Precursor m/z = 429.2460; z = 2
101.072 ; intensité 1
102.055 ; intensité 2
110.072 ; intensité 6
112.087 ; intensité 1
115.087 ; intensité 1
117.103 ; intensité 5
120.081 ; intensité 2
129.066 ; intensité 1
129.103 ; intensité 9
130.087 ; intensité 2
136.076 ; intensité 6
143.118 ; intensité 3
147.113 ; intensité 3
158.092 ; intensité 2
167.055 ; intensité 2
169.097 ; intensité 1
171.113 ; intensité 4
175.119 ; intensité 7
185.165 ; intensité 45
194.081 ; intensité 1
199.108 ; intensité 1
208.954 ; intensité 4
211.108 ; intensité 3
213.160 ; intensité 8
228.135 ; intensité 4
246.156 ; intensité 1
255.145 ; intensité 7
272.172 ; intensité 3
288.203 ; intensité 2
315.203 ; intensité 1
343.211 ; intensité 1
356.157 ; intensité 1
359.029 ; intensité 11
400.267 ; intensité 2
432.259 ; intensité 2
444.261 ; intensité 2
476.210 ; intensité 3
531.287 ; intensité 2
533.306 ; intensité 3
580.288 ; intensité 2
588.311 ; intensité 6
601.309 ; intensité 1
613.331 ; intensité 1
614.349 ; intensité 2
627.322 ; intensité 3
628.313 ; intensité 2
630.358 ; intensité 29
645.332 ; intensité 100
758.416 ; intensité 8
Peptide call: VIGGSTAPR
Estimated confidence: 0.99
Next best: none close
Modifications: none; Calculated mass: 856.4767 Da; Mass error: +0.9 ppm; Bond coverage: 8 of 8; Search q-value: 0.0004; Precursor neutral mass: 856.477 Da; Residues whose order the peaks leave open: none
Peak annotations:
645.332 y7
185.165 a2
758.416 y8
213.160 b2
255.145 y2-NH3
175.119 y1
588.311 y6
171.113 int(IG)
228.135 int(IGG)
143.118 int(IG-CO)
272.172 y2
627.322 y7-H2O
531.287 y5
444.261 y4
158.092 y1-NH3
112.087 imm R-NH3
343.211 y3
169.097 int(AP)

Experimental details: This sample is of Trypanosoma brucei origin. The protease used was trypsin. Acquisition instrument: Q Exactive. Processing: isotope clusters collapsed and converted to charge 1; other peaks left as measured.